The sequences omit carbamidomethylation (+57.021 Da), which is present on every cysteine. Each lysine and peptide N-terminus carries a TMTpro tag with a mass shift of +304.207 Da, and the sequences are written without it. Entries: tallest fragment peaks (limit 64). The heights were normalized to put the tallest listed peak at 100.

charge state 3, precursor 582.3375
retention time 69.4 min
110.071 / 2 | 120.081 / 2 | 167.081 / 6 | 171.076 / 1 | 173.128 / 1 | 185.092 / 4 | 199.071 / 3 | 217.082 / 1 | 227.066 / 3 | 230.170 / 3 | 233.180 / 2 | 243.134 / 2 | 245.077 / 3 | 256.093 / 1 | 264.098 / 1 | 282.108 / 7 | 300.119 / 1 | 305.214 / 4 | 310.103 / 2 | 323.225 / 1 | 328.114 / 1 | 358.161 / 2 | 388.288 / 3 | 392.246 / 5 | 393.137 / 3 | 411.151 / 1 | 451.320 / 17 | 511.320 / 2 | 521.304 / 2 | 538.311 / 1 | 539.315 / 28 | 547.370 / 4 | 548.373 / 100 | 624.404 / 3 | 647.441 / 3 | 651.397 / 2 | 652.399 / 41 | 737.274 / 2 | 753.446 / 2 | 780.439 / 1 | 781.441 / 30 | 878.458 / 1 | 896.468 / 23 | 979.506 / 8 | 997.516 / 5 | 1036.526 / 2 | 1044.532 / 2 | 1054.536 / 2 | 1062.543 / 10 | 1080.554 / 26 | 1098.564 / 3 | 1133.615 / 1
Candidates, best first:
#1 SFLEDTTVPK - 99%
Mods: only the fixed ones
Calculated monoisotopic mass: 1743.9904 Da
Error: +0.2 ppm
Bonds covered: 9 of 9
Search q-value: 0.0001
Protein match: Rab-like protein 6 (Rabl6, A6JT87)
Location: 406-415
Organism: Rattus norvegicus
Measured neutral mass: 1743.991 Da
Annotation:
mz,ion
120.081,immonium F
199.071,internal DT-H2O
217.082,internal DT
227.066,internal ED-H2O
243.134,internal LE
245.077,internal ED
305.214,cleaved tag
358.161,internal LED
392.246,b1
451.320,y1
511.320,a2
521.304,b2-H2O
539.315,b2
548.373,y2
624.404,a3
647.441,y3
652.399,b3
753.446,a4
781.441,b4
878.458,b5-H2O
896.468,b5
979.506,b6-H2O
997.516,b6
1080.554,b7-H2O
1098.564,b7

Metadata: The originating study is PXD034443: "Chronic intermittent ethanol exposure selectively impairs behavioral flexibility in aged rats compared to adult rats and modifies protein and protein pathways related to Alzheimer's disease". The origin of the sample is Rattus norvegicus. Conditions of this sample: material: hippocampus; time: aged (70 weeks old at start); tmt mix: ethanol gavage and water gavage rats; fraction: 3. The protease used was trypsin. Data acquired on Q Exactive HF.